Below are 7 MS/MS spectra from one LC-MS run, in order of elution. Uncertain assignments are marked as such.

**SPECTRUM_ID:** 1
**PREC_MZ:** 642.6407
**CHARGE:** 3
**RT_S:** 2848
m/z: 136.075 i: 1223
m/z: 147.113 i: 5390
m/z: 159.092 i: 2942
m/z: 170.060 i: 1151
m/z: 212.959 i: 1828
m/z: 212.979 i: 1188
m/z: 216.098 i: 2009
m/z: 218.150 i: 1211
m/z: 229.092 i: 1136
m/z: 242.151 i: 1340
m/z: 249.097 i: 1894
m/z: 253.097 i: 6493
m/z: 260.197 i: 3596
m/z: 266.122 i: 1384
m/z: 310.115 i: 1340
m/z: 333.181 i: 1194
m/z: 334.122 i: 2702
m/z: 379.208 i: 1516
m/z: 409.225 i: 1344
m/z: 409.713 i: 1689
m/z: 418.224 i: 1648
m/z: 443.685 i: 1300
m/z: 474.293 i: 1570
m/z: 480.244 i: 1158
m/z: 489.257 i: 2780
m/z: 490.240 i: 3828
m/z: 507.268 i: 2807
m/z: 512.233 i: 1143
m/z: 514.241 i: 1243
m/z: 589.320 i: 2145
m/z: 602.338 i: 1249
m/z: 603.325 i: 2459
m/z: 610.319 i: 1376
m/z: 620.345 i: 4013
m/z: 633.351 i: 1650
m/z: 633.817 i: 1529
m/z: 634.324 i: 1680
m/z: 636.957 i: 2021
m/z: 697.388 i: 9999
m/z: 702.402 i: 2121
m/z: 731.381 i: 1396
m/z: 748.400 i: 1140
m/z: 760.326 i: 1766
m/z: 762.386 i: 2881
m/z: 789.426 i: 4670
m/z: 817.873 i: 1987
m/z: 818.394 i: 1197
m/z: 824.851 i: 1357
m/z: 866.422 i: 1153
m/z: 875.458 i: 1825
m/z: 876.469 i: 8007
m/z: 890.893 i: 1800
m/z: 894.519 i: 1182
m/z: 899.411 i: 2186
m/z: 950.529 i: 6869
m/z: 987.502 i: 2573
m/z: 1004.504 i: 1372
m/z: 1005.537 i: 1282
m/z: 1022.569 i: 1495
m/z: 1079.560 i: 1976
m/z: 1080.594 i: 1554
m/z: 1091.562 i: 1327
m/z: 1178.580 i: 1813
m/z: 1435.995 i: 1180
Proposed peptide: KYDTDHSGFIETE(+14.02)ELK 0.45; or KYDTDHSGFIETEE(+14.02)LK 0.45; or anything else 0.10
Assignments, assuming the first:
m/z 147.113: y1
m/z 260.197: y2
m/z 762.386: y6
m/z 1079.560: y9
m/z 817.873: y14 2+
m/z 899.411: y15 2+
m/z 760.326: b6
m/z 890.893: y15-NH3 2+
m/z 443.685: b8-H2O 2+
m/z 824.851: b14-H2O 2+
m/z 136.075: immonium Y

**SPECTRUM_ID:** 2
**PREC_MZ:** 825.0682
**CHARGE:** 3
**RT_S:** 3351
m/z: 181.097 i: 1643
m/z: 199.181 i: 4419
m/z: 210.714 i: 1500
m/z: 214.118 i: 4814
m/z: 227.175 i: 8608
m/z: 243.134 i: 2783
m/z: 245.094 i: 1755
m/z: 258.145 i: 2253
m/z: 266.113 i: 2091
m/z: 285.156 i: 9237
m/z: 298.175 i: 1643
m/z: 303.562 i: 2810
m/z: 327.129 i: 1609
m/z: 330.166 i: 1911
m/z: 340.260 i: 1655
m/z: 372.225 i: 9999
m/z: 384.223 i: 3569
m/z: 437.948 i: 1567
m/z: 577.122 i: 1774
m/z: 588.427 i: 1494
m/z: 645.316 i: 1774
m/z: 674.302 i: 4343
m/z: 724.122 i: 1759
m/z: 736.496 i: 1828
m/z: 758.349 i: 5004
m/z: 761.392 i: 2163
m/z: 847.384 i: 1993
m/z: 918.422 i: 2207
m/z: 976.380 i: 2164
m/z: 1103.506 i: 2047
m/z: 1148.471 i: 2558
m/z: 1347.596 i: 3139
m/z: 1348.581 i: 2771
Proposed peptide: VNAVNPTVVMTPM(+15.99)GQAAW(+15.99)SDPQK 0.35; or anything else 0.65
Assignments:
m/z 372.225: y3
m/z 847.384: y7
m/z 918.422: y8
m/z 1103.506: y10
m/z 1347.596: y12
m/z 674.302: y12 2+
m/z 214.118: b2
m/z 285.156: b3
m/z 384.223: b4
m/z 258.145: y2-NH3
m/z 758.349: y6-H2O
m/z 245.094: internal-PM(+15.99)
m/z 298.175: internal-PTV

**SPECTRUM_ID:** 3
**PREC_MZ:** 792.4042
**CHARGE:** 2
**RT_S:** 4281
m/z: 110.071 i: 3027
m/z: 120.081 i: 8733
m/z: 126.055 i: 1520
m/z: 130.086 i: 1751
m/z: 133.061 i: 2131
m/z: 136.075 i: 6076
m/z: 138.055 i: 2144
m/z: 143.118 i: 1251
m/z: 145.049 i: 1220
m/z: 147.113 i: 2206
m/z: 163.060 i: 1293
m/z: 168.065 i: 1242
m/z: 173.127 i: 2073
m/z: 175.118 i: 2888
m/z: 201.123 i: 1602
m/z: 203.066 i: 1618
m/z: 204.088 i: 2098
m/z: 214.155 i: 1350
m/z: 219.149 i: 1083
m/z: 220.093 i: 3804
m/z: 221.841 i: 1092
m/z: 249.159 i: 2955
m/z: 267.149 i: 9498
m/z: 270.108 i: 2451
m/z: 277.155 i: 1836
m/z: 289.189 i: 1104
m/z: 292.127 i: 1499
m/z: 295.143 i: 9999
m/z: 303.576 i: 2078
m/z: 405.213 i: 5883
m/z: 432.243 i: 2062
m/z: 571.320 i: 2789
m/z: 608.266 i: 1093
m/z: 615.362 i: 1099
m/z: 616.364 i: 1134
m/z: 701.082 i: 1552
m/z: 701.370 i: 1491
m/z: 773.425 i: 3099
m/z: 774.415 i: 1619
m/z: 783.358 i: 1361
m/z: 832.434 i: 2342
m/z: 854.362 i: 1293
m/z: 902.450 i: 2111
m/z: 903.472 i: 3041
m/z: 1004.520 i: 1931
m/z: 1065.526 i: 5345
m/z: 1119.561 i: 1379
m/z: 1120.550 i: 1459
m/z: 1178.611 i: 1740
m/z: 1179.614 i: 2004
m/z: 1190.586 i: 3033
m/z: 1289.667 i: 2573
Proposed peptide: FFVADTASEALE(+14.02)AAK 0.90
Error: +3.8 ppm | Intensity explained: 39% | Cleavages seen: 10 of 14
Assignments:
m/z 147.113: y1
m/z 289.189: y3
m/z 432.243: y4
m/z 616.364: y6
m/z 832.434: y8
m/z 903.472: y9
m/z 1004.520: y10
m/z 1119.561: y11
m/z 1190.586: y12
m/z 1289.667: y13
m/z 295.143: b2
m/z 130.086: y1-NH3
m/z 201.123: y2-NH3
m/z 267.149: a2
m/z 120.081: immonium F

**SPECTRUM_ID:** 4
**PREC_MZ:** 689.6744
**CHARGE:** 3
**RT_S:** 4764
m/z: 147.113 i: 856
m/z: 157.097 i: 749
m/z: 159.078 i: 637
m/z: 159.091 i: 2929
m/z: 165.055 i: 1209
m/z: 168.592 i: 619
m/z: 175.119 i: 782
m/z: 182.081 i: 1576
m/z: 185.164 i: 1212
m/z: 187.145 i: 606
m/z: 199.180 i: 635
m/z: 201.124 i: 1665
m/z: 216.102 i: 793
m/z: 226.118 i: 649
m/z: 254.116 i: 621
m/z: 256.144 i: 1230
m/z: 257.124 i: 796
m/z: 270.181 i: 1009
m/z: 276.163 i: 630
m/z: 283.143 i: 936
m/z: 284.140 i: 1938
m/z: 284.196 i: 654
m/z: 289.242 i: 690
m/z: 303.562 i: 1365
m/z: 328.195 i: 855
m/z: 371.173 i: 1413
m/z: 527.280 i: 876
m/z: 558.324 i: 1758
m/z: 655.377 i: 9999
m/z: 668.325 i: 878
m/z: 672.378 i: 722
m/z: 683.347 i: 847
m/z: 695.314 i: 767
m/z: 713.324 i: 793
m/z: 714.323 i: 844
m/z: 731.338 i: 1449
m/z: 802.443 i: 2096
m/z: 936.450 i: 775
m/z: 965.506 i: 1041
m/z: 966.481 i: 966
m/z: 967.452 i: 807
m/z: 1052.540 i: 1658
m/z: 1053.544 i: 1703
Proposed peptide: WEGSASIPWSYFPPNVTK selected as M+1 0.90
Intensity explained: 60% | Cleavages seen: 7 of 17
Assignments:
m/z 147.113: y1
m/z 558.324: y5
m/z 655.377: y6
m/z 328.195: y6 2+
m/z 802.443: y7
m/z 965.506: y8
m/z 1052.540: y9
m/z 731.338: b7
m/z 713.324: b7-H2O
m/z 159.078: internal-SA
m/z 201.124: internal-SI
m/z 256.144: internal-PW-CO
m/z 284.140: internal-PW
m/z 371.173: internal-PWS
m/z 159.091: immonium W
m/z 714.323: b7-H2O 13C
m/z 1053.544: y9 13C

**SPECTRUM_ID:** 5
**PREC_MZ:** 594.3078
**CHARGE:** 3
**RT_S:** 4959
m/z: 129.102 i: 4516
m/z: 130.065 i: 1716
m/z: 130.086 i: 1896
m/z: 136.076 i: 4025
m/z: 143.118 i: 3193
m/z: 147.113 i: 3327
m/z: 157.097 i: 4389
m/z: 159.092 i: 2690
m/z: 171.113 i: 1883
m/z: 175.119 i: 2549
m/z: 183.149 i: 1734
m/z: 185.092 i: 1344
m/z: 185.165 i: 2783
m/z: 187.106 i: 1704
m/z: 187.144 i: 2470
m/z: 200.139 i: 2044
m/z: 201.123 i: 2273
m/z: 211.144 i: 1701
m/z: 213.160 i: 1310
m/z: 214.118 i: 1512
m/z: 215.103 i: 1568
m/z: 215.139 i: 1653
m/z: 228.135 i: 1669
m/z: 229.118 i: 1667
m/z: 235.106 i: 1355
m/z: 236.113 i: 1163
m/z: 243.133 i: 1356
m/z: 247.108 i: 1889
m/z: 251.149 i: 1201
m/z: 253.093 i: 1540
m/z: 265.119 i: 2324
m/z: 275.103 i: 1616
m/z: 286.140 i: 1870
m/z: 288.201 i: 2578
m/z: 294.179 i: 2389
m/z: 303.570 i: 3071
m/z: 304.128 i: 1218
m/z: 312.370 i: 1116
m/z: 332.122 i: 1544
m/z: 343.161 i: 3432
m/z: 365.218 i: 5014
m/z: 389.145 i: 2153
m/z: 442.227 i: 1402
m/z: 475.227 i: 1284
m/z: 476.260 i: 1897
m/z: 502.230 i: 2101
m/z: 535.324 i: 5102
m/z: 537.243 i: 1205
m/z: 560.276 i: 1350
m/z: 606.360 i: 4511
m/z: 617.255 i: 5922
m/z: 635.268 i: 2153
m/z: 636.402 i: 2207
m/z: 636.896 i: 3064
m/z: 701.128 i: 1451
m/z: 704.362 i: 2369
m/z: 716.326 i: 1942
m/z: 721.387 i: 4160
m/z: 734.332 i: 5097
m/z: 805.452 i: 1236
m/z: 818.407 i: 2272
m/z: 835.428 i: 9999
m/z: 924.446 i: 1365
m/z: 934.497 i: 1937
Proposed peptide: EYGGLDVLVNN(+0.98)AGIAFK 0.98
Error: -1.5 ppm | Intensity explained: 66% | Cleavages seen: 10 of 16
Assignments:
m/z 147.113: y1
m/z 294.179: y2
m/z 365.218: y3
m/z 535.324: y5
m/z 606.360: y6
m/z 721.387: y7
m/z 835.428: y8
m/z 934.497: y9
m/z 635.268: b6
m/z 734.332: b7
m/z 129.102: y1-H2O
m/z 130.086: y1-NH3
m/z 704.362: y7-NH3
m/z 818.407: y8-NH3
m/z 275.103: b2-H2O
m/z 332.122: b3-H2O
m/z 389.145: b4-H2O
m/z 502.230: b5-H2O
m/z 617.255: b6-H2O
m/z 716.326: b7-H2O
m/z 265.119: a2
m/z 143.118: internal-GL-CO
m/z 171.113: internal-GL
m/z 185.165: internal-VL-CO
m/z 187.106: internal-DV-CO
m/z 201.123: internal-LD-CO
m/z 213.160: internal-VL
m/z 214.118: internal-VN
m/z 215.103: internal-DV
m/z 228.135: internal-GGL
m/z 229.118: internal-LD
m/z 286.140: internal-GLD
m/z 343.161: internal-GGLD
m/z 442.227: internal-LVNN(+0.98)
m/z 136.076: immonium Y

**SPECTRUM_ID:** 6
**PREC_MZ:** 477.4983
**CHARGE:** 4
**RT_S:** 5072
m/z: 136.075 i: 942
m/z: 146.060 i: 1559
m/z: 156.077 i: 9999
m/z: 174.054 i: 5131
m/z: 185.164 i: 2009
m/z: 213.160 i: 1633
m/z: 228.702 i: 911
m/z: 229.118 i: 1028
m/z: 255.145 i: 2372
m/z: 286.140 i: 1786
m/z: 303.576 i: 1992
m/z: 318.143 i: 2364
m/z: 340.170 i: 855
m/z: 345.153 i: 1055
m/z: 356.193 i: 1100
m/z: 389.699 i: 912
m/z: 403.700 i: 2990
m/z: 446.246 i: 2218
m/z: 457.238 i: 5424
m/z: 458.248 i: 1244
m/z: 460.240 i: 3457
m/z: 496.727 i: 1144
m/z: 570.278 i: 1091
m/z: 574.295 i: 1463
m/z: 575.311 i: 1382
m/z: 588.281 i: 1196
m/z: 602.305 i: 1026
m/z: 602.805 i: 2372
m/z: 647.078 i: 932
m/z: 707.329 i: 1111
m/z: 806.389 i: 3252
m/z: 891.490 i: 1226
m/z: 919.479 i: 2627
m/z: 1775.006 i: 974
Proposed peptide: unknown

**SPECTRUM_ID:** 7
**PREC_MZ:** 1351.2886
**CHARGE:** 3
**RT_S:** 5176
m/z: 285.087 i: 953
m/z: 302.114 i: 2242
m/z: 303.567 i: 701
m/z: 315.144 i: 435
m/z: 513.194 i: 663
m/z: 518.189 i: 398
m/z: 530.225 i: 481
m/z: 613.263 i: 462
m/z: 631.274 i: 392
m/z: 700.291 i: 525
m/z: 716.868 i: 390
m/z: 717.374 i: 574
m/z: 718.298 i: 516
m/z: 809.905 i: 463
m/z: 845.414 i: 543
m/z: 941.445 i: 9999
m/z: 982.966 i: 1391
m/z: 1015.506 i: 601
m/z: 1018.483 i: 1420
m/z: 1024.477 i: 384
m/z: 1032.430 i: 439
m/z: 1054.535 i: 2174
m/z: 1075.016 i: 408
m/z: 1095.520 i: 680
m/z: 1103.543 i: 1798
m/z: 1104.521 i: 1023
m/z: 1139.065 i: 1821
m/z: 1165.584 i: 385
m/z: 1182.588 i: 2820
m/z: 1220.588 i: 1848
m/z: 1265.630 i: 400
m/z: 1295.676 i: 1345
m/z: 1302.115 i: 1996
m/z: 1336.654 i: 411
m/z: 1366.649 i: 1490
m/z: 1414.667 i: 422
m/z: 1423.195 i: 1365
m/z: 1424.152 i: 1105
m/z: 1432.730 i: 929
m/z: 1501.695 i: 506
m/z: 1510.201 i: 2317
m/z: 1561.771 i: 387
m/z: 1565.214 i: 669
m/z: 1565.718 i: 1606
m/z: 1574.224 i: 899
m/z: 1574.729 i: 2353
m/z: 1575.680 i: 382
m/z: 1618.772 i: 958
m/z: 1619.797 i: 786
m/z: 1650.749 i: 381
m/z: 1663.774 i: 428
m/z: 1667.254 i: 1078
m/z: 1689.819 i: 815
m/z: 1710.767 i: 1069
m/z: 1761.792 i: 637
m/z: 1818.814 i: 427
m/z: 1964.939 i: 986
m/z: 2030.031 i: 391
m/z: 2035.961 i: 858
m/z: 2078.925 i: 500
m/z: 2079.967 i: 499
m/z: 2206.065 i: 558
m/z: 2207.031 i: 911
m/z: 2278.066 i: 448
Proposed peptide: WDIDTSWQC(+71.04)LEYYAGLAGSMAGEHIQLPGGSFGYTR selected as M+1 0.99
Intensity explained: 81% | Cleavages seen: 24 of 35
Assignments:
m/z 941.445: y9
m/z 1054.535: y10
m/z 1182.588: y11
m/z 1295.676: y12
m/z 1432.730: y13
m/z 716.868: y13 2+
m/z 1561.771: y14
m/z 1618.772: y15
m/z 809.905: y15 2+
m/z 1689.819: y16
m/z 845.414: y16 2+
m/z 1964.939: y19
m/z 982.966: y19 2+
m/z 2035.961: y20
m/z 1018.483: y20 2+
m/z 1075.016: y21 2+
m/z 2206.065: y22
m/z 1103.543: y22 2+
m/z 1139.065: y23 2+
m/z 1220.588: y24 2+
m/z 1302.115: y25 2+
m/z 1366.649: y26 2+
m/z 1423.195: y27 2+
m/z 1510.201: y28 2+
m/z 1574.224: y29 2+
m/z 1667.254: y30 2+
m/z 1710.767: y31 2+
m/z 1818.814: y33 2+
m/z 302.114: b2
m/z 530.225: b4
m/z 631.274: b5
m/z 718.298: b6
m/z 1032.430: b8
m/z 1165.584: y11-NH3
m/z 1414.667: y27-NH3 2+
m/z 1501.695: y28-NH3 2+
m/z 1565.214: y29-H2O 2+
m/z 1565.718: y29-NH3 2+
m/z 613.263: b5-H2O
m/z 700.291: b6-H2O
m/z 315.144: internal-WQ
m/z 717.374: y13 2+ 13C
m/z 1574.729: y29 2+ 13C

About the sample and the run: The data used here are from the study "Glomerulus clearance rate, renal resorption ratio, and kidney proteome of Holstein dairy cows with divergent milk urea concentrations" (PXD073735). The sample derives from Bos taurus. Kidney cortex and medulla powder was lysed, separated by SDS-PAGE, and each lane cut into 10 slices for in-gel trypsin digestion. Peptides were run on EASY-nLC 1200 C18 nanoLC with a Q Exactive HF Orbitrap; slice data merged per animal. The enzyme used for digestion was trypsin. Spectra from Q Exactive HF.